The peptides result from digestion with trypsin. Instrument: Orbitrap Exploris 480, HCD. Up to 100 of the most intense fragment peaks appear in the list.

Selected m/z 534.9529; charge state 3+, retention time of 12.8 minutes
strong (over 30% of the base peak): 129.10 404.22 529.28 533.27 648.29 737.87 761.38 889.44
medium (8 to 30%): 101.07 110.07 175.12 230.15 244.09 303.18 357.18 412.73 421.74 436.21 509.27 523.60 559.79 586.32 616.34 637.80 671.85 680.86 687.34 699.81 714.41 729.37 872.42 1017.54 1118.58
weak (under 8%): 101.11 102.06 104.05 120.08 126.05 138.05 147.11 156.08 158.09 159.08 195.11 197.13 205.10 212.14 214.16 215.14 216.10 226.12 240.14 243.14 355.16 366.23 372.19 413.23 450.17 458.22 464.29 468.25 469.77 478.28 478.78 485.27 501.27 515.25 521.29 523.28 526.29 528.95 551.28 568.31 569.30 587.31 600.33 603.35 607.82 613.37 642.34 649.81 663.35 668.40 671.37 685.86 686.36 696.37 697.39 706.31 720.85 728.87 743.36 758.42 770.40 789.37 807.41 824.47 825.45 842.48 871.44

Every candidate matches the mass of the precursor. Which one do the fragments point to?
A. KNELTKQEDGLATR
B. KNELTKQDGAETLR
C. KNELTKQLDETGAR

Option C: KNELTKQLDETGAR. Ion types: b and y; matched: 17 for A, 17 for B and 21 for C.

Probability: 99%
Fragment ions: 175.12 is y1, 303.18 is y3, 404.22 is y4, 533.27 is y5, 648.29 is y6, 761.38 is y7, 889.44 is y8, 1017.54 is y9, 509.27 is y9++, 1118.58 is y10, 559.79 is y10++, 616.34 is y11++, 680.86 is y12++, 737.87 is y13++, 243.14 is b2, 372.19 is b3, 485.27 is b4, 586.32 is b5, 842.48 is b7, 421.74 is b7++, 478.28 is b8++, 158.09 is y1-NH3, 872.42 is y8-NH3, 436.21 is y8-H2O++, 551.28 is y10-NH3++, 607.82 is y11-NH3++, 671.85 is y12-H2O++, 728.87 is y13-H2O++, 729.37 is y13-NH3++, 226.12 is b2-NH3, 355.16 is b3-NH3, 468.25 is b4-NH3, 568.31 is b5-H2O, 569.30 is b5-NH3, 697.39 is b6-NH3, 824.47 is b7-H2O, 825.45 is b7-NH3, 412.73 is b7-H2O++, 413.23 is b7-NH3++, 469.77 is b8-NH3++, 101.11 is a1, 528.95 is prec-H2O+++, 529.28 is prec-NH3+++, 159.08 is TG internal, 197.13 is LT-H2O internal, 212.14 is TK-H2O internal, 215.14 is LT internal, 216.10 is NE-CO internal, 230.15 is TK internal, 244.09 is NE internal, 357.18 is NEL internal, 101.07 is Imm-Q, 102.06 is Imm-E